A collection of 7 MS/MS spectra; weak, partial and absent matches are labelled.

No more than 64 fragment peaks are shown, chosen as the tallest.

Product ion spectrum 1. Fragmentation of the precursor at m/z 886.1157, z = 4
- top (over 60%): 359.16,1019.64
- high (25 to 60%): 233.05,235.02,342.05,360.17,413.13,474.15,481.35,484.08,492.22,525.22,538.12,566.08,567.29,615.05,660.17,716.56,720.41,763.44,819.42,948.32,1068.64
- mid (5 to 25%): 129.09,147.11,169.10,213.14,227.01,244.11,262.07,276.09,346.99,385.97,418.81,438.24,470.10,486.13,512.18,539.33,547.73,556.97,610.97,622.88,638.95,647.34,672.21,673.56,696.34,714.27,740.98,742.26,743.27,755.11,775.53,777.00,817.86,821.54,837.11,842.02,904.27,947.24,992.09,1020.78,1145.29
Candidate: M[Oxidation]LPHAPGVQM[Oxidation]QAIPEDAVHEDS[Phospho]GDEDGEDPDK - 0.99
Protein: Histone deacetylase 2 (Hdac2, P70288); Neutral mass: 3540.434 Da; Stretches of unproven order: M1-A5, P6-G7, Q9-M10, Q11-A12, P14-G23, G27-E28
Explained peaks:
129.09	y(1)-H2O+
147.11	y(1)+
233.05	a(2)+
262.07	y(2)+
359.16	y(3)+
474.15	y(4)+
547.73	b(10)++
566.08	b(5)+
647.34	b(12)++
660.17	y(6)+
720.41	b(7)+
775.53	y(7)+
819.42	b(8)+
842.02	b(23)+++
904.27	y(8)+
1068.64	y(19)++
1145.29	y(11)-H3PO4+

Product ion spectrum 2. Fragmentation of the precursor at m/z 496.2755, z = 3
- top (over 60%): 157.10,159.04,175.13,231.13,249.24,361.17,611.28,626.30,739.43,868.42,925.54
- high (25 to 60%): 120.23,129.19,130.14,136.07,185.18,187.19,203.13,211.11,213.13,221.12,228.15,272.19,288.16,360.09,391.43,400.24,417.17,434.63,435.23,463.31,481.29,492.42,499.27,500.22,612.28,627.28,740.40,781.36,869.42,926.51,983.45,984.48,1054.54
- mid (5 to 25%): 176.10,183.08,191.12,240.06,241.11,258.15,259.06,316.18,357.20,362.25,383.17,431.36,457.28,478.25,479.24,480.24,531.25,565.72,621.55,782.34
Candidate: no peptide assigned
Neutral mass: 1485.805 Da

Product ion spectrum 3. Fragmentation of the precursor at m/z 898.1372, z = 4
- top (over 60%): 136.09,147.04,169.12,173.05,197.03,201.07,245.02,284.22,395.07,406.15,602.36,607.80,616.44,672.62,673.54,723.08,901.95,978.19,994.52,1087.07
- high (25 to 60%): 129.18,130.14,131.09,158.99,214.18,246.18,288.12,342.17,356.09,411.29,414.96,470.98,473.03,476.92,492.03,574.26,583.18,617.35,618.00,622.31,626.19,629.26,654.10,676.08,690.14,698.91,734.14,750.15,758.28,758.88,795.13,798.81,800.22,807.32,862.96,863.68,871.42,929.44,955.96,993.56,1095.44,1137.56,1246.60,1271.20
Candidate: unknown
Neutral mass: 3588.520 Da

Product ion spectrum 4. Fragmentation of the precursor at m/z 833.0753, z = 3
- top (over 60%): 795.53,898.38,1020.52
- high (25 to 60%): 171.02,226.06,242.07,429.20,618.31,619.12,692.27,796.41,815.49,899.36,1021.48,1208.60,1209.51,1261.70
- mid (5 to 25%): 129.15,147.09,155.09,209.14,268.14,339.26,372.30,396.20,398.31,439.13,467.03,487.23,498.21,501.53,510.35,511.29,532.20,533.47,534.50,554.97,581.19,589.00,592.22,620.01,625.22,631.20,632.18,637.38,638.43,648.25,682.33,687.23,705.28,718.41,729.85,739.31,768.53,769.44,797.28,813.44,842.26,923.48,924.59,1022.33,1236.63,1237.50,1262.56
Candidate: none found
Neutral mass: 2496.204 Da

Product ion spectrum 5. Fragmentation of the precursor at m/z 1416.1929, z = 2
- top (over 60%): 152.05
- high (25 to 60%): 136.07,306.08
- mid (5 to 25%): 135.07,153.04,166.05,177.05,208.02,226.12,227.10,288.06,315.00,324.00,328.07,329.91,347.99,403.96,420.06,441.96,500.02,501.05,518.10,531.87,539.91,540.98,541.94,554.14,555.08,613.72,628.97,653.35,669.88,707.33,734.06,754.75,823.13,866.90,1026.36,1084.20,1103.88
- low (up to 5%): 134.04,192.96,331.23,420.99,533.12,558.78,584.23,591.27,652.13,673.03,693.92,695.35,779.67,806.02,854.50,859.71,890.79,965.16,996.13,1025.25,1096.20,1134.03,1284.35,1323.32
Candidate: none found
Neutral mass: 2830.371 Da

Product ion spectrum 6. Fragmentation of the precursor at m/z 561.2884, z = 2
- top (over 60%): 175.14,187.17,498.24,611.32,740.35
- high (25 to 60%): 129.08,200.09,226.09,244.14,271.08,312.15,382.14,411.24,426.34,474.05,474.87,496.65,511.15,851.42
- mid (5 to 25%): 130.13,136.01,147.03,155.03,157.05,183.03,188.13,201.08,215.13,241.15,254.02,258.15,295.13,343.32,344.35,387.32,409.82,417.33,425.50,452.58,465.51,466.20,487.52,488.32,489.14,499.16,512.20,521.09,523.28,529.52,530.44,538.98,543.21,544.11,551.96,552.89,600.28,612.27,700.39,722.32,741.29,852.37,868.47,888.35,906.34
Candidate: [Gln->pyro-Glu]-QAAQELSVHR - 0.99
Protein: Protein timeless homolog (Timeless, Q9R1X4); Neutral mass: 1120.562 Da; Stretches of unproven order: Q1-A2
Explained peaks:
155.03	a(2)+
157.05	y(1)-H2O+
175.14	y(1)+
183.03	b(2)+
226.09	a(3)+
254.02	b(3)+
295.13	y(2)-NH3+
312.15	y(2)+
382.14	b(4)+
411.24	y(3)+
498.24	y(4)+
499.16	y(4)+ iso1
511.15	b(5)+
611.32	y(5)+
612.27	y(5)+ iso1
722.32	y(6)-H2O+
740.35	y(6)+
741.29	y(6)+ iso1
851.42	y(7)-NH3+
852.37	y(7)-NH3+ iso1
868.47	y(7)+

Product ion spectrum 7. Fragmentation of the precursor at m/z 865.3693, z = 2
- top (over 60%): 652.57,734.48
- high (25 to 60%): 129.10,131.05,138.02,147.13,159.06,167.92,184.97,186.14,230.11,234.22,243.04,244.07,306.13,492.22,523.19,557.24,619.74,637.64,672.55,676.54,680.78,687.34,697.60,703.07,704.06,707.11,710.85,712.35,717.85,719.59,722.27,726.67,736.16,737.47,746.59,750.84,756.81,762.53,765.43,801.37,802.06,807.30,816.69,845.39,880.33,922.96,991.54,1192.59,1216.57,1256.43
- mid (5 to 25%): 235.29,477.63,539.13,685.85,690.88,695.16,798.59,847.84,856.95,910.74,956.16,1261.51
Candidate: SAANETM[Oxidation]QDIESSDSK at M+1 - 0.98
Protein: Glutamine and serine-rich protein 1 (Qser1, A0A338P6K9); Neutral mass: 1728.724 Da (M+1 peak); Stretches of unproven order: S1-A2, N4-E5, T6-Q8, I10-E11, S12-D14
Explained peaks:
129.10	y(1)-H2O+
131.05	a(2)+
147.13	y(1)+
159.06	b(2)+
230.11	b(3)+
234.22	y(2)+
523.19	y(5)+
557.24	b(6)-NH3+
619.74	y(11)-H2O++
765.43	y(7)+
880.33	y(8)+
1256.43	y(11)+

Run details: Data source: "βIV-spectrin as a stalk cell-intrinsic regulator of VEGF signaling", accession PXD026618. Derived from Mus musculus. The spectra were recorded on Orbitrap Fusion Lumos. Fragment m/z values are accurate only to about 0.5.